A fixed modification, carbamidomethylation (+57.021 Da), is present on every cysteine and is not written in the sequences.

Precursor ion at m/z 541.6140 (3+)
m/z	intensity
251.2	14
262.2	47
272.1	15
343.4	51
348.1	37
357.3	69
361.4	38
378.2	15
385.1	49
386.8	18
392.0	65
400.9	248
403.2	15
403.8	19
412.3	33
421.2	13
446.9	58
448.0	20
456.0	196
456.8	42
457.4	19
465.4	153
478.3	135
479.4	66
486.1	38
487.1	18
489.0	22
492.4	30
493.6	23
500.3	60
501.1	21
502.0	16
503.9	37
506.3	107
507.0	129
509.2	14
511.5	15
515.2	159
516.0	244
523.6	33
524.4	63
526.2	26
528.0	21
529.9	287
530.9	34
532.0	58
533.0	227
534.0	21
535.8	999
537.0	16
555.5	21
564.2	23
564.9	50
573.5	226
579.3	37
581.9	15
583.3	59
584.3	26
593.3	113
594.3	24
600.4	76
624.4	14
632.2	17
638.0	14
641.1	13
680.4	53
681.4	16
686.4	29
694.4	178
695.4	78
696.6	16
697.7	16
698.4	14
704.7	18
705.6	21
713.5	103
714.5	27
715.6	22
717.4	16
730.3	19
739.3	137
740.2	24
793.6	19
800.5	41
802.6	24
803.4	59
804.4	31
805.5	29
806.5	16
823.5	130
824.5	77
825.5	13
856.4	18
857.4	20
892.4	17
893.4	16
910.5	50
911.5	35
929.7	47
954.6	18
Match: KTLEQLSETDPYAK (99%)
Elemental formula: C71H115N17O26; Monoisotopic mass: 1621.8199 Da; Explained intensity: 51%
Peak assignments: 400.9 b7++ | 412.3 y7++ | 456.0 y8++ | 465.4 b8++ | 478.3 y4 | 507.0 b9-H2O++ | 516.0 b9++ | 535.8 prec-H2O+++ | 573.5 b10++ | 593.3 y5 | 594.3 y5 isotope | 600.4 b5 | 694.4 y6 | 695.4 y6 isotope | 713.5 b6 | 714.5 b6 isotope | 800.5 b7 | 823.5 y7 | 824.5 y7 isotope | 910.5 y8

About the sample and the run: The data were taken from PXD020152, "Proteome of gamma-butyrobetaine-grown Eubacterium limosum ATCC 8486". The sample was prepared from Eubacterium limosum. The sample: strain: ATCC 8486; genome: CP019962.1; material: cells; treatment: gamma-butyrobetaine as growth substrate; dose: 50 mM; medium: defined anaerobic low salt medium. Protease for the digest: trypsin. Spectrometer: Orbitrap Fusion. Fragment tolerance: 0.5 m/z.